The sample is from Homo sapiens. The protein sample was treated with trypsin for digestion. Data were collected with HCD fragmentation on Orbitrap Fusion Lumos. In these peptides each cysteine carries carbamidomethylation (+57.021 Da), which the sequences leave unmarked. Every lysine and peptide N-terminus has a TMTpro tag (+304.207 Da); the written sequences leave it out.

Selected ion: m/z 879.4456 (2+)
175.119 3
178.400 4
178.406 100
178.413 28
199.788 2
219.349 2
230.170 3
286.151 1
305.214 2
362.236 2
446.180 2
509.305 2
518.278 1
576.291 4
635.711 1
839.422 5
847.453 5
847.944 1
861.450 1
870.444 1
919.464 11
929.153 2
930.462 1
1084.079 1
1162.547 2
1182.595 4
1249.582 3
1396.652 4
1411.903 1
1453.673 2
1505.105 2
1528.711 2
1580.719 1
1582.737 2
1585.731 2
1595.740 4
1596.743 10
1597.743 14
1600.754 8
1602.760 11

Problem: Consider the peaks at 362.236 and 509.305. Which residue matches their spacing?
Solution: That is a gap of 147.069, so it matches phenylalanine (F) (residue mass 147.068).

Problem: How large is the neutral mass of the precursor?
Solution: Evaluating 2 × (m/z − 1.00728) gives 1756.877 Da.

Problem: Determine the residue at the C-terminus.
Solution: Arginine, symbol R.

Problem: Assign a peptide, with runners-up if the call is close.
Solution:
  GFSGADLTEICQR (99%)

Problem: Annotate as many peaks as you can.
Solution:
175.119 → y1 +R
576.291 → y4 +ICQ
919.464 → y7 +LTE
1162.547 → y10 +GAD
1249.582 → y11 +S
1396.652 → y12 +F
362.236 → b1 +G
509.305 → b2 +F
839.422 → b6
1182.595 → b9 +LTE
286.151 → y2-NH3
446.180 → y3-NH3
870.444 → parent-H2O++
305.214 → whole tag

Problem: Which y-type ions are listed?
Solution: y1, y4, y7, y10, y11 and y12.